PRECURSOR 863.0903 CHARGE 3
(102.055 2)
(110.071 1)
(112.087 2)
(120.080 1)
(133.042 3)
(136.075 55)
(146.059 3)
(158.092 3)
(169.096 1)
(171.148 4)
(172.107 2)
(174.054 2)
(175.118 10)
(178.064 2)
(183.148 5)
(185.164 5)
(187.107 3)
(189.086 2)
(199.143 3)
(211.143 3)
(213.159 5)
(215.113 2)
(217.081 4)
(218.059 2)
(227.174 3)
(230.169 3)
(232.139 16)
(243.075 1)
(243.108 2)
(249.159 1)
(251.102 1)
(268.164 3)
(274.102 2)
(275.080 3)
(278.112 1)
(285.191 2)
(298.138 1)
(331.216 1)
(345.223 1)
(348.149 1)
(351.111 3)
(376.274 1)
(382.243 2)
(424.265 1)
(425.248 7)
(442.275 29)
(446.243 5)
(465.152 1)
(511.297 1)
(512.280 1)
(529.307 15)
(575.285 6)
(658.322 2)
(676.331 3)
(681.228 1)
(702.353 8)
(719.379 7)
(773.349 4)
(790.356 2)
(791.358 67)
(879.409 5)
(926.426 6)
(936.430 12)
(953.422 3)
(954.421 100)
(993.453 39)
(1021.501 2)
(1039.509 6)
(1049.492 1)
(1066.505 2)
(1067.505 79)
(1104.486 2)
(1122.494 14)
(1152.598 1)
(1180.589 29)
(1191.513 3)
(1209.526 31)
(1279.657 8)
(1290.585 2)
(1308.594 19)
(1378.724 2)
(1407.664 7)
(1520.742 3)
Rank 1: [+229.1629]-TDETDYILVVSEGGC[+57.0215]W[+3.9949]SPIGR
Est. probability: 90%
Formula: C109[13C]4H176N27[15N]O39S
Calculated mass: 2586.2475 Da
Precursor mass error: +0.6 ppm
Share of listed intensity explained: 95%
Cleavages seen: 20 of 20
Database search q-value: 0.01
Protein: Metalloendopeptidase (NEMVEDRAFT_v1g172519, A7SNJ4)
Residues the ladder does not order: none
Peak assignments: 102.055: Imm-E, 112.087: Imm-R-17, 133.042: Imm-C(cam), 136.075: Imm-Y, 158.092: y1-17, 169.096: internal VS-18, 171.148: internal VV-28, 175.118: y1, 183.148: internal PI-28, 185.164: internal LV-28, 187.107: internal VS, 189.086: internal TD-28, 199.143: internal VV, 211.143: internal PI, 213.159: internal LV, 215.113: y2-17, 217.081: internal TD, 218.059: internal GC[+57.0215], 227.174: internal IL, 230.169: intact tag, 232.139: y2, 268.164: internal PIG, 274.102: internal SEG, 275.080: internal GGC[+57.0215], 278.112: internal W[+3.9949]S, 331.216: b1, 345.223: y3, 351.111: internal C[+57.0215]W[+3.9949], 424.265: y4-18, 425.248: y4-17, 442.275: y4, 446.243: b2, 465.152: internal GGC[+57.0215]W[+3.9949], 511.297: y5-18, 512.280: y5-17, 529.307: y5, 575.285: b3, 658.322: b4-18, 676.331: b4, 702.353: y6-17, 719.379: y6, 773.349: b5-18, 791.358: b5, 879.409: y7, 926.426: a6, 936.430: y8, 954.421: b6, 993.453: y9, 1039.509: a7, 1049.492: b7-18, 1067.505: b7, 1104.486: y10-18, 1122.494: y10, 1152.598: a8, 1180.589: b8, 1191.513: y11-18, 1209.526: y11, 1279.657: b9, 1290.585: y12-18, 1308.594: y12, 1378.724: b10, 1407.664: y13, 1520.742: y14

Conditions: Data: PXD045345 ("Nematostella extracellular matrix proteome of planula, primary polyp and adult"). The sample derives from Nematostella vectensis. Sample conditions: material: decellularized mesoglea (extracellular matrix). The proteins underwent trypsin digestion. Instrument = Q Exactive.